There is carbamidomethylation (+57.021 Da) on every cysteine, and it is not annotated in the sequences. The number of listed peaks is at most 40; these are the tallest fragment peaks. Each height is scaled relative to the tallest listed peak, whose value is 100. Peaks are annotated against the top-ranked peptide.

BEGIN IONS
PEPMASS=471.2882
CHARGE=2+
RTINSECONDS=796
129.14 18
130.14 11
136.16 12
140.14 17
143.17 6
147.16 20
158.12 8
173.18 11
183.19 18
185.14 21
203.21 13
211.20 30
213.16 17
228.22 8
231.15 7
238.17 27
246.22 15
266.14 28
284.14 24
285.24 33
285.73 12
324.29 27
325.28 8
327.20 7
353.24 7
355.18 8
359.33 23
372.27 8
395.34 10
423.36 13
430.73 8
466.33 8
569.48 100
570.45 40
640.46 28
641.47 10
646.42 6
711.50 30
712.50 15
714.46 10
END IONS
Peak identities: y1 +K 147.16, y2 +V 246.22, y3 +I 359.33, y5 +PI 569.48, y5²⁺ 285.24, y6 +A 640.46, y7 +A 711.50, b2 +ET 231.15, y1-H2O 129.14, y2-H2O 228.22, b2-H2O 213.16, b3-H2O 284.14, b4-H2O 355.18, a2 203.21, y5 M+1 570.45, y6 M+1 641.47, y7 M+1 712.50
Peptide call: ETAAPIIVK - 0.99
PTMs: none | Theoretical neutral mass: 940.5593 Da | Precursor mass error: +2.7 ppm | From protein: Glutamine--fructose-6-phosphate aminotransferase [isomerizing] (Nmar_0323, A9A435) | Protein positions: 11-19 | Neutral mass: 940.562 Da

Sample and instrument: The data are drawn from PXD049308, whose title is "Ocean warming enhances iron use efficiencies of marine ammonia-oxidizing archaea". Source species: Nitrosopumilus maritimus SCM1. The sample: strain: SCM1; material: whole cells; medium: trace metal clean medium with 1 mM ammonia. The protein sample was treated with trypsin for digestion. Measured on Orbitrap Fusion. The fragment scans are low resolution (about ±0.5 m/z).